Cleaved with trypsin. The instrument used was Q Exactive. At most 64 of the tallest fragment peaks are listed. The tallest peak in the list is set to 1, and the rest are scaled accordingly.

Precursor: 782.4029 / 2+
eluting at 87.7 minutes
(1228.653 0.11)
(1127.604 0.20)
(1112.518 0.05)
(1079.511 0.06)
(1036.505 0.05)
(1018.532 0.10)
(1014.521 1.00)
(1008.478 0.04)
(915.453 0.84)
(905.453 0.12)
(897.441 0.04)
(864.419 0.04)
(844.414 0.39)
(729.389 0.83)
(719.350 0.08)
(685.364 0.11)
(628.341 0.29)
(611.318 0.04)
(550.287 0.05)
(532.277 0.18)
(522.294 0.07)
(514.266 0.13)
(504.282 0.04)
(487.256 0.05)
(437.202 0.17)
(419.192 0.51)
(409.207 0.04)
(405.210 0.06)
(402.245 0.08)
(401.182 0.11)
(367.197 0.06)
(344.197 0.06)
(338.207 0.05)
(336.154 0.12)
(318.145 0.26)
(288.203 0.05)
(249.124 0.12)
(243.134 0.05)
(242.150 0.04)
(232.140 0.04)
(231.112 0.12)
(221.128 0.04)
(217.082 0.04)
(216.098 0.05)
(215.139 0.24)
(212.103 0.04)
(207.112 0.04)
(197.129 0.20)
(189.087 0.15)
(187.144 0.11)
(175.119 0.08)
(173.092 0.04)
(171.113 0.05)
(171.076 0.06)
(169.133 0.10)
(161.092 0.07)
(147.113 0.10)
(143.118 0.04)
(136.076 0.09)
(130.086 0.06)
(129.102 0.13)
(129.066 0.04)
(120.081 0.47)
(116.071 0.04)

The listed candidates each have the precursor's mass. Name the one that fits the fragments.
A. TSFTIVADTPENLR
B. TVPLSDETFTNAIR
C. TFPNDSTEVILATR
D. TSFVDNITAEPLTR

A

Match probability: 0.99
Ions assigned:
120.081 → immonium F
143.118 → internal-VA-28
161.092 → a2
171.076 → b2-18
171.113 → internal-VA
175.119 → y1
187.144 → internal-TI-28
189.087 → b2
197.129 → internal-TI-18
215.139 → internal-TI
217.082 → internal-DT
221.128 → internal-FT-28
231.112 → internal-FT-18
249.124 → internal-FT
288.203 → y2
318.145 → b3-18
336.154 → b3
402.245 → y3
409.207 → a4
419.192 → b4-18
437.202 → b4
514.266 → y4-17
522.294 → a5
532.277 → b5-18
550.287 → b5
611.318 → y5-17
628.341 → y5
729.389 → y6
844.414 → y7
897.441 → y8-18
915.453 → y8
1014.521 → y9
1127.604 → y10
1228.653 → y11